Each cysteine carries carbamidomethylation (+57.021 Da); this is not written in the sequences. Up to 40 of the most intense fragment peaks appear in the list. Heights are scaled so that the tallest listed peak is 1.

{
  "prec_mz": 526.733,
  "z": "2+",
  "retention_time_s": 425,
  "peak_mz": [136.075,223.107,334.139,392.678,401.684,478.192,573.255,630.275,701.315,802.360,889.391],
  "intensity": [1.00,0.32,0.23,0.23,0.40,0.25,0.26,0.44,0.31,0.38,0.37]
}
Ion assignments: 573.255 [y4], 630.275 [y5], 701.315 [y6], 802.360 [y7], 401.684 [y7++], 889.391 [y8], 392.678 [y7-H2O++], 334.139 [b3-H2O], 223.107 [a2], 136.075 [imm. Y]
Suggested sequence: YSTAGTHCR
Reliability: 99%
PTMs: only the fixed ones
Chemical formula: C42H65N15O15S
Share of listed intensity explained: 94%
Backbone bonds with an ion: 5 of 8
Precursor neutral mass: 1051.451 Da

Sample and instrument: The sample: material: biological traces on historical clothing; extract: SDS-PAGE single band, trypsin digest. The proteins underwent trypsin digestion. Analysis was carried out on Orbitrap Astral.